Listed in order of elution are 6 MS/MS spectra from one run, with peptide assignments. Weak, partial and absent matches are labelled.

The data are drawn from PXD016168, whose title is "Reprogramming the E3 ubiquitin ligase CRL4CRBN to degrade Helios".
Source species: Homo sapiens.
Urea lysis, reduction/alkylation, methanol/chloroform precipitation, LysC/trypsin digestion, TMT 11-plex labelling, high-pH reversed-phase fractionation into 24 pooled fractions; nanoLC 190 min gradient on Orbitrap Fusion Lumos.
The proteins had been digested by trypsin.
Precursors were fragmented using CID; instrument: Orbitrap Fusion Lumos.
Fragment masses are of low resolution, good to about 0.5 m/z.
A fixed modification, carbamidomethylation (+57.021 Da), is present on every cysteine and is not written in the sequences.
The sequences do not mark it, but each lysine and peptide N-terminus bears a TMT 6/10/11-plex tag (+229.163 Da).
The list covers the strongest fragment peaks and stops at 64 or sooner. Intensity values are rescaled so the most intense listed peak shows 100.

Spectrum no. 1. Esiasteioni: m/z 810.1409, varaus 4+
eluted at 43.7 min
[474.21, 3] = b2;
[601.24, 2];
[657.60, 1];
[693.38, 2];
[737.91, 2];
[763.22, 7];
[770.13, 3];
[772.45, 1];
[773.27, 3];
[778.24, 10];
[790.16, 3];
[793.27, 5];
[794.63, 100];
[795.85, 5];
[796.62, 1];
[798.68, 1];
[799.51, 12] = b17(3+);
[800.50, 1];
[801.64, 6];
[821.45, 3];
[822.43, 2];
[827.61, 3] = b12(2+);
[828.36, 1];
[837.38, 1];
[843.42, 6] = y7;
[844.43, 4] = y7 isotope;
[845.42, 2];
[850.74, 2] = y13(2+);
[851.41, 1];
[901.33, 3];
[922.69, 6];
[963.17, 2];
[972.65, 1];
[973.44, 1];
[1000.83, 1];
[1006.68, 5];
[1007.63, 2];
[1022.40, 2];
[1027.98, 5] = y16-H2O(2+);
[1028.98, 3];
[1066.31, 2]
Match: EDSM(ox)EDRGEEDDSLAIKPPQQMSR, good, 90%
Calculated monoisotopic mass: 3236.5331 Da

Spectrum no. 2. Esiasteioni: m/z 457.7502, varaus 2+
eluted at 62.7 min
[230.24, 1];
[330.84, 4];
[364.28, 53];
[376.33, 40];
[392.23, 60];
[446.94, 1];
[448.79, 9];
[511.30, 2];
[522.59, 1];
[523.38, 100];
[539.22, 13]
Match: unknown

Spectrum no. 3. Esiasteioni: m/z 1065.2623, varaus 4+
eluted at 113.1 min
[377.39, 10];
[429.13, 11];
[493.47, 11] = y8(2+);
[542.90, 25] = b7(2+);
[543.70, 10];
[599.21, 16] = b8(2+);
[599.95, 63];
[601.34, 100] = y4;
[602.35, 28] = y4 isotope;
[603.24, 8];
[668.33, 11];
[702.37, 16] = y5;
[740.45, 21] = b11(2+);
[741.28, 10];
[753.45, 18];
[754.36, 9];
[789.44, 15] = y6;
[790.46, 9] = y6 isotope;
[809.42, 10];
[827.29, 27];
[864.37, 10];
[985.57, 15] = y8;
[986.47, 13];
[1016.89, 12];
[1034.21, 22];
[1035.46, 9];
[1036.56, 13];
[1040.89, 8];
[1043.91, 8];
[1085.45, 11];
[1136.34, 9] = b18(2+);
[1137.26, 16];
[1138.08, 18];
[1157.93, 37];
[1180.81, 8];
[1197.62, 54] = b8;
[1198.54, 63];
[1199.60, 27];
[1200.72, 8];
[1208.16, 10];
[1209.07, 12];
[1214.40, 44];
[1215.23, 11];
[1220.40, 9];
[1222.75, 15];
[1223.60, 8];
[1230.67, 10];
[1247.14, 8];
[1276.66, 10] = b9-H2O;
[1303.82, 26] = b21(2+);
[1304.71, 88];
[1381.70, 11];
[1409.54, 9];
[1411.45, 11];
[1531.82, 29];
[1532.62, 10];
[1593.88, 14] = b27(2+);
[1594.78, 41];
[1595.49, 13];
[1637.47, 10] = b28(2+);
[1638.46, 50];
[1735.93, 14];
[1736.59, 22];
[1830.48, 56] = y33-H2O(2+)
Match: THLCDVEIPGQGPM(ox)CESNSTM(ox)PGPSLESPVSTPAGK, good, 90%
Calculated monoisotopic mass: 4257.0104 Da | Taxon: Homo sapiens

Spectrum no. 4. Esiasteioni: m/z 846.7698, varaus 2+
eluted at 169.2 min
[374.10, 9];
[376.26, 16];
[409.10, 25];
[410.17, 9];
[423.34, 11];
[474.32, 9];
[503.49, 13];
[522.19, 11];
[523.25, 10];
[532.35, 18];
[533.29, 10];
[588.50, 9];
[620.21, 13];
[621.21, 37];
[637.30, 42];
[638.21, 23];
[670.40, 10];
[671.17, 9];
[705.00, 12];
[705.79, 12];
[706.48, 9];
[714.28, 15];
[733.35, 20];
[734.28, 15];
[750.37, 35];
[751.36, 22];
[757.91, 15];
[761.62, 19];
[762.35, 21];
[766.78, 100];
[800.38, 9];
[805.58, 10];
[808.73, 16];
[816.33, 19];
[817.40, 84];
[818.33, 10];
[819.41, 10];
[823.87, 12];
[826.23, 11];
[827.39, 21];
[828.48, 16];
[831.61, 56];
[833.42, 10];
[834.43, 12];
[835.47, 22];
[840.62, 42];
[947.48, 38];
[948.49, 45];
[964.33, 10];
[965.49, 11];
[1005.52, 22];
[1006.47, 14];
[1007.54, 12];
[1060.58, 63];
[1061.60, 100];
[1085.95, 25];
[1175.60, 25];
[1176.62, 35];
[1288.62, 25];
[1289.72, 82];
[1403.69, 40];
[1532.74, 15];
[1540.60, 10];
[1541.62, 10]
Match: no confident match

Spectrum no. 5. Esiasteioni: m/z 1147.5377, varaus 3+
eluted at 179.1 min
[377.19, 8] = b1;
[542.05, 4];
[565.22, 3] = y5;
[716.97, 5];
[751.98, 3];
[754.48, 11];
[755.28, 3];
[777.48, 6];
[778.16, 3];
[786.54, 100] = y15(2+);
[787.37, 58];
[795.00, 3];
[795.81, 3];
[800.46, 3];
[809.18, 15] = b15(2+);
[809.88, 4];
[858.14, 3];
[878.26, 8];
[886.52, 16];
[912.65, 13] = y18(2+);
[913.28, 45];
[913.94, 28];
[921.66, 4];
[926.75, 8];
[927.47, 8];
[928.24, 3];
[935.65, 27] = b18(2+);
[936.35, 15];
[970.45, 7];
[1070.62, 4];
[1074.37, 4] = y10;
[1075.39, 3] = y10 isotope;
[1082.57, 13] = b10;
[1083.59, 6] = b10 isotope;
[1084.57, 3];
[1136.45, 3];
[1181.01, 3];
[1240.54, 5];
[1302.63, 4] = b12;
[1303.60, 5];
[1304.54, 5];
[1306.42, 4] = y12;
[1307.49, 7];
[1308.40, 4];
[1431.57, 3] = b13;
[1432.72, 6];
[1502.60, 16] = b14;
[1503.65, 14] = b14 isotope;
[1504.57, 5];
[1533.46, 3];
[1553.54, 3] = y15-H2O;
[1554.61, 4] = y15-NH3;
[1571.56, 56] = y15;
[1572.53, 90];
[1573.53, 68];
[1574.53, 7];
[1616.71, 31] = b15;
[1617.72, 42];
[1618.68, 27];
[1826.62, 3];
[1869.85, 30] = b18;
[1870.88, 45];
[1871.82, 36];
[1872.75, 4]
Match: FPPLGGGGGIGYEANPGVPPATMSGSMM(ox)GSDMR, speculative, 35%; FPPLGGGGGIGYEANPGVPPATMSGSM(ox)MGSDMR, speculative, 30%; FPPLGGGGGIGYEANPGVPPATM(ox)SGSMMGSDMR, speculative, 15%; FPPLGGGGGIGYEANPGVPPATMSGSMMGSDM(ox)R, speculative, 10%
Too few site-determining ions to place the modification firmly.
Taxon: Homo sapiens

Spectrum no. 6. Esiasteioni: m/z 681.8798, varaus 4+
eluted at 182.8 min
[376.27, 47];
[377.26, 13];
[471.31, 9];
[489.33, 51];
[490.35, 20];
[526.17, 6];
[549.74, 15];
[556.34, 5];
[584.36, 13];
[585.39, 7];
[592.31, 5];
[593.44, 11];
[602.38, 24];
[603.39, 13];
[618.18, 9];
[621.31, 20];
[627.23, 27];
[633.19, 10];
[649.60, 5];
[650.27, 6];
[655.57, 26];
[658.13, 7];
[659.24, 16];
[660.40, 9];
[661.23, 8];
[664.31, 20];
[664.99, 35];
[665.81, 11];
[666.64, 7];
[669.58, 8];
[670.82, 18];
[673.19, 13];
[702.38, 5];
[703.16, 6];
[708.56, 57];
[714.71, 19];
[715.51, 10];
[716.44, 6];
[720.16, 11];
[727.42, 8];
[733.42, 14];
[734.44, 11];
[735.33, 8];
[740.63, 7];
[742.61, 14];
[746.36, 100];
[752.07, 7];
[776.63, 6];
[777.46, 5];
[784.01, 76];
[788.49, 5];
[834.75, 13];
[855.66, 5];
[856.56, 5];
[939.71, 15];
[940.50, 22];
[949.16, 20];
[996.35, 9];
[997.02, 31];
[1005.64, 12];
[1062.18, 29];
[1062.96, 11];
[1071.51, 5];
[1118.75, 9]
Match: no peptide assigned